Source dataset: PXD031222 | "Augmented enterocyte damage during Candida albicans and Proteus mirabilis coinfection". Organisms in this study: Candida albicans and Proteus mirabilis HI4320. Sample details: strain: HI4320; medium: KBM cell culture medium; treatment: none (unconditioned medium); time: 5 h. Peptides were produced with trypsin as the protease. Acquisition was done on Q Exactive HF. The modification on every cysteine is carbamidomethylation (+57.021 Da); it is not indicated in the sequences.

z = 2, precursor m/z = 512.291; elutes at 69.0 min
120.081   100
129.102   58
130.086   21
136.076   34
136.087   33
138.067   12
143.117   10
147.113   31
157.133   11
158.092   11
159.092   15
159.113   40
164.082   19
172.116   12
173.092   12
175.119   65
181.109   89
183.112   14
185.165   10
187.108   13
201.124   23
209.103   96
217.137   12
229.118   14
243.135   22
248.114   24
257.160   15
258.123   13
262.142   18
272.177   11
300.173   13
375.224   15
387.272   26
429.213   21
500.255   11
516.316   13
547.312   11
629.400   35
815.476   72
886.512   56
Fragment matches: 175.119 = y1 +R | 387.272 = y3 +LV | 516.316 = y4 +E | 629.400 = y5 +L | 815.476 = y6 +W | 886.512 = y7 +A | 209.103 = b2 +HA | 158.092 = y1-17 | 257.160 = y2-17 | 181.109 = a2 | 243.135 = internal-LE | 258.123 = internal-AW | 272.177 = internal-WL-28 | 300.173 = internal-WL | 429.213 = internal-WLE | 159.092 = imm W
Proposed peptide: HAWLELVR
Probability: 0.99
PTMs: none
Calculated monoisotopic mass: 1022.5661 Da
Intensity explained: 51%
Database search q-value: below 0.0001
From protein: ABC transporter. substrate-binding protein (PMI2947, B4EZP9)
Residues: 120-127
Protein's organism: Proteus mirabilis